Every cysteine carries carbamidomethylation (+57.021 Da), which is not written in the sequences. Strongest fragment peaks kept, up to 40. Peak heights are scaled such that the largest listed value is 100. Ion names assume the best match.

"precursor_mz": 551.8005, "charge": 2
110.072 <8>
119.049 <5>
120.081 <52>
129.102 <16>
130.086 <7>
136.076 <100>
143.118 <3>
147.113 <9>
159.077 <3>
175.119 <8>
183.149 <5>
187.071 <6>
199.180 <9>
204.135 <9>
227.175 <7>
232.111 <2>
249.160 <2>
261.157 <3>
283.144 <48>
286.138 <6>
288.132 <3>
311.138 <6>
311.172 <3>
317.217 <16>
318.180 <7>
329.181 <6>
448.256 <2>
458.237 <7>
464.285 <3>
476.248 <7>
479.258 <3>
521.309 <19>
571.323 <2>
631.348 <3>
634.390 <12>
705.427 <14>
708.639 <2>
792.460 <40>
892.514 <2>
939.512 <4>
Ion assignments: 147.113 = y1 +K; 204.135 = y2 +G; 317.217 = y3 +L; 464.285 = y4 +F; 521.309 = y5 +G; 261.157 = y5++; 634.390 = y6 +L; 705.427 = y7 +A; 792.460 = y8 +S; 311.138 = b2 +YF; 129.102 = y1-H2O; 130.086 = y1-NH3; 283.144 = a2; 159.077 = int SA; 318.180 = int LGF; 329.181 = int SALG; 120.081 = immonium F; 136.076 = immonium Y
Putative peptide: YFSALGFLGK
Confidence in the match: 99%
Elemental formula: C55H79N11O13
Error: +0.5 ppm
Explained intensity: 79%
Bonds covered: 8 of 9
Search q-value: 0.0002
Source protein: Cytochrome P450 9e2 (LOC724211, A0A7M7FYK6)
Taxon: Apis mellifera
Neutral mass: 1101.586 Da

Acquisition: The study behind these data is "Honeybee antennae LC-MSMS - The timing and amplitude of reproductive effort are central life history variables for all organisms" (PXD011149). This one is from Apis mellifera. Protein digestion was performed with trypsin. Instrument of acquisition: Q Exactive.